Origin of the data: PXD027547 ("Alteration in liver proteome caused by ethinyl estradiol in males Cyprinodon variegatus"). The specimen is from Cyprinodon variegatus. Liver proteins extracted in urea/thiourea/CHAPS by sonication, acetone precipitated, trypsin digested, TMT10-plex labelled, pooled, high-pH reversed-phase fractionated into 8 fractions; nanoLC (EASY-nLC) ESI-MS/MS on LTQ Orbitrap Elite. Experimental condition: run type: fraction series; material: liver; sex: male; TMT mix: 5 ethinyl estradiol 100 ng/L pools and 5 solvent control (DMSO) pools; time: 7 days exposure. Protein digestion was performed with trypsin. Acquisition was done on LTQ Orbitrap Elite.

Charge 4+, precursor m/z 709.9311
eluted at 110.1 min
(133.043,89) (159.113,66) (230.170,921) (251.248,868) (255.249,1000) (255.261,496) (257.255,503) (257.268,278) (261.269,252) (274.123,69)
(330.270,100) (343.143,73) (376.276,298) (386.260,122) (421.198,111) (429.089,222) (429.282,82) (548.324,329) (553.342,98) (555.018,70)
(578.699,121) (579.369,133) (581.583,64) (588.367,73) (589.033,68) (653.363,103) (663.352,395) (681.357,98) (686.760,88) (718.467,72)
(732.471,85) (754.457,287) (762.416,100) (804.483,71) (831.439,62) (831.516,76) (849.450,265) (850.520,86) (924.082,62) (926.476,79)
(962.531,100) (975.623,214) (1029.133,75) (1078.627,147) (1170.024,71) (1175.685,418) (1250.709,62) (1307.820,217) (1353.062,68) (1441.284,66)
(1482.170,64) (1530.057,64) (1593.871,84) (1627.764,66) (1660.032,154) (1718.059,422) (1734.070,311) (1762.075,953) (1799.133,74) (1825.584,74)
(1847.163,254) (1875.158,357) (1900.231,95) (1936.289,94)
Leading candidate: [TMT6plex]-K[TMT6plex]VGNFTK[TMT6plex]PTTIISVDGDK[TMT6plex] (near certain)
Modified residues: a TMT 6/10/11-plex tag on the N-terminus, a TMT 6/10/11-plex tag on K1, a TMT 6/10/11-plex tag on K7 and a TMT 6/10/11-plex tag on K18; Calculated mass: 2835.6881 Da; Precursor error: +2.5 ppm; Source protein: Cellular retinoic acid-binding protein 1 (A0A3Q2CK43); Order taken from the database: K1-N4, F5-T6, K7-T10, G16-D17
Fragment annotation:
m/z 230.170: whole tag
m/z 376.276: y1+
m/z 429.282: b4++
m/z 548.324: y3+
m/z 553.342: b6++
m/z 663.352: y4+
m/z 762.416: y5+
m/z 831.439: y6-H2O+
m/z 849.450: y6+
m/z 962.531: y7+
m/z 1029.133: b13-H2O++
m/z 1762.075: b10+
m/z 1847.163: a11+
m/z 1875.158: b11+